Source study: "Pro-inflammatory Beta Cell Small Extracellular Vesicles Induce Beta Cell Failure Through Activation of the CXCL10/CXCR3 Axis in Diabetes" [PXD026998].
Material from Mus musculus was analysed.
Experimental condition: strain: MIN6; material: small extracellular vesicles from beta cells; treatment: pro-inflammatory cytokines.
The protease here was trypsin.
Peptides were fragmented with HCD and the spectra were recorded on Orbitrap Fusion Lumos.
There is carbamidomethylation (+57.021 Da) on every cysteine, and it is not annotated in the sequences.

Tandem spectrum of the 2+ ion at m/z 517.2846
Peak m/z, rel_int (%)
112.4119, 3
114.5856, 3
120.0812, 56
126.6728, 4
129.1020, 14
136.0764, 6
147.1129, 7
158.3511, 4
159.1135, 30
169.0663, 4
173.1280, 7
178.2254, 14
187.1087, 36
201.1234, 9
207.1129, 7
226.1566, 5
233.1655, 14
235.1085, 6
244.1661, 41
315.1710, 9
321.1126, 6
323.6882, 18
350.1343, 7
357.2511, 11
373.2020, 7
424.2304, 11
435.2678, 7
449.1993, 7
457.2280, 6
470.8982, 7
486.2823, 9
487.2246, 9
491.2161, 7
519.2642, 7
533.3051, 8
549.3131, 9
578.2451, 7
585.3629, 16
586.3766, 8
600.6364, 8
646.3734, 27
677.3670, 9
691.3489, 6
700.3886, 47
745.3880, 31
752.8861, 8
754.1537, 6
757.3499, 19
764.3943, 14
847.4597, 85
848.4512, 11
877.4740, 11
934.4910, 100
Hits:
* VSFDVELPK [very high, 99%]
Monoisotopic mass: 1032.5492 Da
Mass error: +5.3 ppm
Share of listed intensity explained: 60%
Backbone bonds with an ion: 7 of 8
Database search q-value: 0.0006
Organism: Mus musculus
Precursor neutral mass: 1032.555 Da
Peptide ends: one end was not made by the enzyme
Residues whose order the peaks leave open: V5-E6
Peak identities:
| m/z | ion |
|---|---|
| 120.0812 | immonium F |
| 129.1020 | y1-H2O |
| 147.1129 | y1 |
| 159.1135 | a2 |
| 187.1087 | b2 |
| 207.1129 | internal SF-CO |
| 226.1566 | y2-H2O |
| 235.1085 | internal SF |
| 244.1661 | y2 |
| 350.1343 | internal SFD |
| 357.2511 | y3 |
| 424.2304 | y7++ |
| 449.1993 | b4 |
| 457.2280 | internal DVEL |
| 491.2161 | internal FDVE |
| 585.3629 | y5 |
| 700.3886 | y6 |
| 847.4597 | y7 |
| 934.4910 | y8 |